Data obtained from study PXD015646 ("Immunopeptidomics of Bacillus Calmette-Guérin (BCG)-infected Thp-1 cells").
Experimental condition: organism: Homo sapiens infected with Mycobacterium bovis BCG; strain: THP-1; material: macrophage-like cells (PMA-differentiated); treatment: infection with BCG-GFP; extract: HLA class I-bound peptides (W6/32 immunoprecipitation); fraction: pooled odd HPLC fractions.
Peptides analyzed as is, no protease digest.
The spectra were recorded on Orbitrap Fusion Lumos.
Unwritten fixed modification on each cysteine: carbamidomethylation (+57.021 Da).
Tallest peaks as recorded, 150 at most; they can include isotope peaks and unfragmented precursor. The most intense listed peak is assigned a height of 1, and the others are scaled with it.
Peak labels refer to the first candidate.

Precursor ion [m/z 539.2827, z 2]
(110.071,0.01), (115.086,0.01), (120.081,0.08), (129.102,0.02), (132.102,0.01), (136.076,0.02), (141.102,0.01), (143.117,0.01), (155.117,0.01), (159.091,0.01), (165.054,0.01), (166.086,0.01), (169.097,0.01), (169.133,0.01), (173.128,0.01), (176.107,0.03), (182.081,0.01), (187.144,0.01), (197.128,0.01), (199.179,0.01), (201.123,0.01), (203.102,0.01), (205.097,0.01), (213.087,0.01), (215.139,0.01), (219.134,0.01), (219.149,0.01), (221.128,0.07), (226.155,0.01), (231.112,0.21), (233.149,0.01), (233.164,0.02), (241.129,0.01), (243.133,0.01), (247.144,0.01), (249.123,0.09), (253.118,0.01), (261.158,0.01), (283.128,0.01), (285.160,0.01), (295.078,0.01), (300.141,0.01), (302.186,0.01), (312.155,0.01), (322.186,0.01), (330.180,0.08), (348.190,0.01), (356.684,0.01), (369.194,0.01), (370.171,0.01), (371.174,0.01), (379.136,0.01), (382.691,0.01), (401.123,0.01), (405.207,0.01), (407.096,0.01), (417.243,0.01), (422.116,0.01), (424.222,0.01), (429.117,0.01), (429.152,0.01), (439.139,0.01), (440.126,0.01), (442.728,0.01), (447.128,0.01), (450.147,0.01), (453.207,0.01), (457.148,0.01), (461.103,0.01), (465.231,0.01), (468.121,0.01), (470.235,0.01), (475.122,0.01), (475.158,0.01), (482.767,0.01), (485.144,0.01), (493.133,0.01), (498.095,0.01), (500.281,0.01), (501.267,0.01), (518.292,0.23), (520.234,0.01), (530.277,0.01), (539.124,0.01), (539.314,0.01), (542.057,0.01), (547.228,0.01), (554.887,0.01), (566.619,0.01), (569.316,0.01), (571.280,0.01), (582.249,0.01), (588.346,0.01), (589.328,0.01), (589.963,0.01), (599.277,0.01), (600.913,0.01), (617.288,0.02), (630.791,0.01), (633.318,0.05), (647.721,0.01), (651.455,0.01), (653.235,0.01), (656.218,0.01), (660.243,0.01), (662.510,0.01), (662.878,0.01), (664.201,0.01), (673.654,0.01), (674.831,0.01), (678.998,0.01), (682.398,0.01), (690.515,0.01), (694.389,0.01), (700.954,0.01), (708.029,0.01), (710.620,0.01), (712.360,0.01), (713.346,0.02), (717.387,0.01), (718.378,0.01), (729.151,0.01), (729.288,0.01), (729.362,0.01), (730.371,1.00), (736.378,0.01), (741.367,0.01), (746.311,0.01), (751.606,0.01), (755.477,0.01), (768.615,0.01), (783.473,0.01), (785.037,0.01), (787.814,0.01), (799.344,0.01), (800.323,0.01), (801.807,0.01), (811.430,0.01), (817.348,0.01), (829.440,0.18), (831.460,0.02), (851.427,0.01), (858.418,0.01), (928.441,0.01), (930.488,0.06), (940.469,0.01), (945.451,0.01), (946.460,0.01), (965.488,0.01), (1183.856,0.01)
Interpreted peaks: 120.081 -> immonium F, 132.102 -> y1, 169.133 -> VP-CO internal, 173.128 -> TV-CO internal, 197.128 -> VP internal, 201.123 -> TV internal, 213.087 -> PD internal, 221.128 -> a2, 231.112 -> b2-H2O, 243.133 -> y2-H2O, 249.123 -> b2, 312.155 -> VPD internal, 330.180 -> b3-H2O, 348.190 -> b3, 356.684 -> y6-H2O++, 417.243 -> y3, 470.235 -> PDTR internal, 500.281 -> y4-H2O, 501.267 -> y4-NH3, 518.292 -> y4, 530.277 -> parent-H2O++, 599.277 -> PDTRE internal, 633.318 -> y5, 712.360 -> y6-H2O, 713.346 -> y6-NH3, 730.371 -> y6, 811.430 -> y7-H2O, 829.440 -> y7, 930.488 -> y8
Best match: FTVPDTREL
Estimated confidence: 98%
PTMs: none | Error: +0.6 ppm | Intensity explained: 81% | Bonds covered: 7 of 8 | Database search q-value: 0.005 | Measured neutral mass: 1076.551 Da | Order not fixed by the main ion series: R7-E8